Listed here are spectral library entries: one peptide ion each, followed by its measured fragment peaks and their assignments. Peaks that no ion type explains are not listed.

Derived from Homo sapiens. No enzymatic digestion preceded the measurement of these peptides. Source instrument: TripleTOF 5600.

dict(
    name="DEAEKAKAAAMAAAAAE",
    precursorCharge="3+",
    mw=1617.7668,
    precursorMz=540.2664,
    ms2={1382.702: (325, "b15-H2O"), 1329.658: (424, "b14"), 1258.615: (423, "b13"), 1028.533: (315, "y12-H2O"), 985.521: (300, "b10"), 914.460: (327, "b9"), 843.411: (290, "b8"), 700.850: (760, "b15++"), 665.340: (465, "b14++"), 644.303: (278, "b6"), 435.226: (350, "y14+++"), 316.115: (511, "b3"), 245.081: (688, "b2"), 217.081: (476, "a2"), 148.060: (999, "y1"), 130.050: (532, "y1-H2O")}
)
Chance of being right: 99%

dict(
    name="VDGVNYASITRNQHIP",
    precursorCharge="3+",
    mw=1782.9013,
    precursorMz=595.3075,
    ms2={1668.846: (413, "b15"), 1537.722: (320, "b14-H2O"), 1176.645: (290, "b11"), 1136.624: (645, "y10"), 1020.532: (416, "b10"), 978.565: (274, "y8"), 785.402: (967, "y14++"), 778.400: (367, "b14++"), 764.409: (320, "y6"), 707.364: (754, "y12++"), 436.186: (344, "internal NYAS"), 272.126: (377, "b3"), 215.109: (657, "b2"), 136.078: (999, "imm. Y"), 110.070: (713, "imm. H")}
)
Chance of being right: 99%

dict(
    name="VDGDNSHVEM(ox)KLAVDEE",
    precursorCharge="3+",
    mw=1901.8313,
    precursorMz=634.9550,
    ms2={1785.750: (301, "y16-H2O"), 1739.774: (313, "y16-CH4SO"), 1688.706: (501, "y15"), 1670.752: (264, "y15-H2O"), 1412.662: (465, "b13"), 950.470: (216, "y8"), 902.381: (801, "y16++"), 878.394: (213, "b16++"), 844.875: (999, "y15++"), 812.875: (328, "y15-CH4SO++"), 803.405: (302, "y7"), 725.289: (226, "b7"), 628.952: (241, "precursor-H2O+++"), 483.195: (260, "b5-H2O"), 392.134: (404, "y3"), 259.094: (329, "y2-H2O"), 215.103: (854, "b2"), 187.108: (451, "a2")}
)
Chance of being right: 99%